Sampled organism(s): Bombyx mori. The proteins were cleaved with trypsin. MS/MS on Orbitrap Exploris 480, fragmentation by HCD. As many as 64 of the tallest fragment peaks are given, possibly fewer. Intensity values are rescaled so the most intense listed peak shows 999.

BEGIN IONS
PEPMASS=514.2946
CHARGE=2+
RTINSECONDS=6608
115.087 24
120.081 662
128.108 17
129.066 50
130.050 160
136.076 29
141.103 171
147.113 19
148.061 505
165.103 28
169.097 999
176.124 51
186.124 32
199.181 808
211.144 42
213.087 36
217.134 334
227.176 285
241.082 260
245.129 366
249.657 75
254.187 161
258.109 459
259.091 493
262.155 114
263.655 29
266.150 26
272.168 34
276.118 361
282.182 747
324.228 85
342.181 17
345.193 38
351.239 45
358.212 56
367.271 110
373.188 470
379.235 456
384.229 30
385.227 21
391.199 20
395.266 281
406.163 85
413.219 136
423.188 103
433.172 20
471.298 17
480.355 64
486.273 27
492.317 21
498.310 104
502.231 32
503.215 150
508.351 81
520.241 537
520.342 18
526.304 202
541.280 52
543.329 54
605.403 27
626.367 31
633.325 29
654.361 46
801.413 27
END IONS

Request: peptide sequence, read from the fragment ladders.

The 2+ precursor at m/z 514.2946 corresponds to a neutral mass of 1026.575 Da.

Start at 19.018 (water plus a proton) and follow the y series from the C-terminus:
y1 148.061: +129.043 = E
y2 276.118: +128.057 = Q
y3 423.188: +147.070 = F
y4 520.241: +97.053 = P
y5 633.325: +113.084 = L/I
y7 801.413: +168.088 = a gap consistent with A + P
Difference between MH+ and the last y ion: 226.17 = perhaps L/I + L/I

b ladder from the N-terminus, baseline proton = 1.007:
b2 227.176: +226.169 = perhaps L/I + L/I
b3 324.228: +97.052 = P
b4 395.266: +71.038 = A
b5 508.351: +113.085 = L/I
b6 605.403: +97.052 = P
Final b -> MH+ less water: 404.17 = an unassigned stretch

So far the sequence reads <226.169>PALPFQE, with masses in place of the unread parts. I and L are not distinguished.

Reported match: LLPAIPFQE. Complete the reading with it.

The gap of 226.169 is LL, calculated 226.168.
Whole peptide: calculated 1026.575 Da, measured 1026.575.

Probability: 0.99
What each peak is:
Imm-F: 120.081
y1-H2O+: 130.050
internal PA-CO: 141.103
y1+: 148.061
internal PA: 169.097
a2+: 199.181
internal LP: 211.144
internal PF-CO: 217.134
b2+: 227.176
internal PF: 245.129
y2-H2O+: 258.109
y2-NH3+: 259.091
y2+: 276.118
internal LPA: 282.182
b3+: 324.228
internal IPF: 358.212
a4+: 367.271
internal PFQ: 373.188
internal PAIP: 379.235
b4+: 395.266
y3-NH3+: 406.163
y3+: 423.188
a5+: 480.355
internal IPFQ: 486.273
y4-H2O+: 502.231
y4-NH3+: 503.215
b5+: 508.351
y4+: 520.241
internal PAIPF: 526.304
b6+: 605.403
y5+: 633.325
internal PAIPFQ: 654.361
y7+: 801.413